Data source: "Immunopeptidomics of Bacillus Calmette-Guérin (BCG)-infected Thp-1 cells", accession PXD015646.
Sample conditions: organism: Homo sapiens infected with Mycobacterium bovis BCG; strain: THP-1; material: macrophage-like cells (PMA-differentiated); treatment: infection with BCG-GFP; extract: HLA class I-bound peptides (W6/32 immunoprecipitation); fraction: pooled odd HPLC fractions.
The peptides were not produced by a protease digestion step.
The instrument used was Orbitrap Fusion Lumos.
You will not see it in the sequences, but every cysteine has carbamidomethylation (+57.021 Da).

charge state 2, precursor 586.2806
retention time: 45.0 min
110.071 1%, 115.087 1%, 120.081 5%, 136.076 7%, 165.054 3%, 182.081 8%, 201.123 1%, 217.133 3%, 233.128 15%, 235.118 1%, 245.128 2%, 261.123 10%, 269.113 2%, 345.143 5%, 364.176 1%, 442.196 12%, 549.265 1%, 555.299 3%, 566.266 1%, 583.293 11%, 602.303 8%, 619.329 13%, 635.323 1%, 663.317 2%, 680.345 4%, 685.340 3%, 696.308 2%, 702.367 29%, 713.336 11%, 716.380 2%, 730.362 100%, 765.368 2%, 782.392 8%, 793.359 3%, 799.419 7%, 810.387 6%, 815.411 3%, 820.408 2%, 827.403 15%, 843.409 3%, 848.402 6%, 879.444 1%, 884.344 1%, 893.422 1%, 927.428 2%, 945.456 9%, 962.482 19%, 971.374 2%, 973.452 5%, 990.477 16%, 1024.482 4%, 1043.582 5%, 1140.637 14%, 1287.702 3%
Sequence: FPRSNQPYY
Match confidence: high, 99%
Other candidates: -
Chemical formula: C55H74N14O15
Precursor error: +0.7 ppm
Cleavages seen: 6 of 8
Source protein: Caprin-1 (CAPRIN1, Q14444)
Precursor neutral mass: 1170.547 Da
Order not fixed by the main ion series: R3-N5
Peak annotations: y1 +Y = 182.081 | y2 +Y = 345.143 | y3 +P = 442.196 | y7 = 927.428 | y8 +P = 1024.482 | b2 +FP = 245.128 | b5 +RSN = 602.303 | b6 +Q = 730.362 | b8 +PY = 990.477 | b6-NH3 = 713.336 | b7-NH3 = 810.387 | b8-NH3 = 973.452 | a2 = 217.133 | a6 = 702.367 | a8 = 962.482 | internal-PY-CO = 233.128 | internal-PY = 261.123 | internal-PRSNQ = 583.293 | internal-PRSNQP = 680.345 | immonium F = 120.081 | immonium Y = 136.076